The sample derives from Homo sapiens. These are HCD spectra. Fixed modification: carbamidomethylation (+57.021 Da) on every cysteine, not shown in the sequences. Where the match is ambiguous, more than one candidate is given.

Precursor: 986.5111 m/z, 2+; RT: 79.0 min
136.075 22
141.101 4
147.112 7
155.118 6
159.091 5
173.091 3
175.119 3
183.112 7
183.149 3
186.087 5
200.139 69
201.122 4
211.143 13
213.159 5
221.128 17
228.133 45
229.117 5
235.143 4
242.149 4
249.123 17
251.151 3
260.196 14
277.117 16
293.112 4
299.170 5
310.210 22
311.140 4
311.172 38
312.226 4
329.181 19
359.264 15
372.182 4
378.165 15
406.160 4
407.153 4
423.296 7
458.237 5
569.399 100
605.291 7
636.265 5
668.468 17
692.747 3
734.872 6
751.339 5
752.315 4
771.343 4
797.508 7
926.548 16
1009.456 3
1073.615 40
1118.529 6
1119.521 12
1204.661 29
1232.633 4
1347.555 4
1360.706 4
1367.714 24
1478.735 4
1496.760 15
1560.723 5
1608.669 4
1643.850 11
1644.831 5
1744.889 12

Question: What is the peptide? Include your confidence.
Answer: NITFEYMFEEVPIVIK (prob. 99%)

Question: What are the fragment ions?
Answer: 136.075 (imm(Y)); 147.112 (y1); 183.149 (internal-PI-28); 200.139 (a2); 201.122 (internal-EV-28); 211.143 (internal-PI); 213.159 (internal-IV); 221.128 (internal-TF-28); 228.133 (b2); 229.117 (internal-EV); 249.123 (internal-TF); 260.196 (y2); 277.117 (internal-FE); 293.112 (internal-EY); 310.210 (internal-VPI); 311.172 (b3-18); 329.181 (b3); 359.264 (y3); 378.165 (internal-TFE); 406.160 (internal-FEE); 423.296 (internal-PIVI); 458.237 (b4-18); 569.399 (y5); 605.291 (b5); 668.468 (y6); 797.508 (y7); 926.548 (y8); 1073.615 (y9); 1204.661 (y10); 1367.714 (y11); 1496.760 (y12); 1744.889 (y14)

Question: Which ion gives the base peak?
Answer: Identity of m/z 569.399: y5 - the last 5 residues (PIVIK), charge 1+.

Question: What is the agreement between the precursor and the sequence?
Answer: The error is +0.7 ppm, given a calculated m/z of 986.5104.